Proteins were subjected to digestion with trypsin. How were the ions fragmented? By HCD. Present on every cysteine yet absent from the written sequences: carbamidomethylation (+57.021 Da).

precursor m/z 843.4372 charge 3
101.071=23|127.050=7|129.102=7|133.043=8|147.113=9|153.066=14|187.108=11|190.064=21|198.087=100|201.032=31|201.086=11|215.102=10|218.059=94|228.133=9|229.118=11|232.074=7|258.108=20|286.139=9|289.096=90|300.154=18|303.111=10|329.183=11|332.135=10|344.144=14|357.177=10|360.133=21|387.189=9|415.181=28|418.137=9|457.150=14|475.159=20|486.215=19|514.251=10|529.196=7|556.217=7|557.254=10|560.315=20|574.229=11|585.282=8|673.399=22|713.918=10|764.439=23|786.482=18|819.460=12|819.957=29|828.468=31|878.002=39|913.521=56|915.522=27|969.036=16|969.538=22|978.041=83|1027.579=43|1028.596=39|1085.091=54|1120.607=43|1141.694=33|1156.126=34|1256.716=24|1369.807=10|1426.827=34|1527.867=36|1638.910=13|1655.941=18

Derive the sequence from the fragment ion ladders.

The neutral mass is 2527.290 Da for the 3+ precursor at m/z 843.4372.

y series (read from the C-terminus; start 19.018, water plus a proton):
y1 147.113: +128.095 = K
y? 560.315: +413.202 = residues left unassigned
y? 673.399: +113.084 = L/I
y? 786.482: +113.083 = L/I
y? 915.522: +129.040 = E
y? 1141.694: +226.172 = possibly L/I + L/I
y? 1256.716: +115.022 = D
y? 1369.807: +113.091 = L/I
y? 1426.827: +57.020 = G
y? 1527.867: +101.040 = T
y? 1655.941: +128.074 = Q
From the end of the y ladder to the whole peptide (MH+): 872.36 = residues left unassigned

b series (read from the N-terminus; start 1.007, a proton):
b2 218.059: +217.052 = perhaps C(+57.02) + G (order unknown)
b3 289.096: +71.037 = A
b4 360.133: +71.037 = A
b5 475.159: +115.026 = D
b6 574.229: +99.070 = V

The complement of y 1655.941 lies 299.13 from b 574.229: residues left unassigned

Reading, N- to C-terminus: (217.052 Da)AADV(299.13 Da)QTGLD(226.172 Da)ELL(413.202 Da)K (unresolved stretches are given as masses). Read L as L or I.

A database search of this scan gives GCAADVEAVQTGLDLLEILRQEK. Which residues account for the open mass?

Gap 217.052 -> GC(+57.02) (217.052)
Gap 299.13 -> EAV (299.148)
Gap 226.172 -> LL (226.168)
Gap 413.202 -> RQE (413.202)
The peptide's calculated mass is 2527.295 Da.

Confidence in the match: 99%
Peak assignments:
mz,ion
147.113,y1
560.315,y4
673.399,y5
786.482,y6
915.522,y7
1141.694,y9
1256.716,y10
1369.807,y11
1426.827,y12
713.918,y12++
1527.867,y13
764.439,y13++
1655.941,y14
828.468,y14++
878.002,y15++
913.521,y16++
978.041,y17++
1027.579,y18++
1085.091,y19++
1120.607,y20++
1156.126,y21++
218.059,b2
289.096,b3
360.133,b4
475.159,b5
574.229,b6
129.102,y1-H2O
387.189,y3-NH3
1638.910,y14-NH3
819.460,y14-H2O++
819.957,y14-NH3++
969.036,y17-H2O++
969.538,y17-NH3++
457.150,b5-H2O
556.217,b6-H2O
190.064,a2
187.108,int. DV-CO
201.086,int. EA
215.102,int. DV
228.133,int. VQ
229.118,int. VE
232.074,int. CA
258.108,int. QE
286.139,int. ADV
300.154,int. VEA
303.111,int. CAA
329.183,int. VQT
344.144,int. DVE
357.177,int. AADV
415.181,int. ADVE
418.137,int. CAAD
101.071,imm(Q)
133.043,imm(C(cam))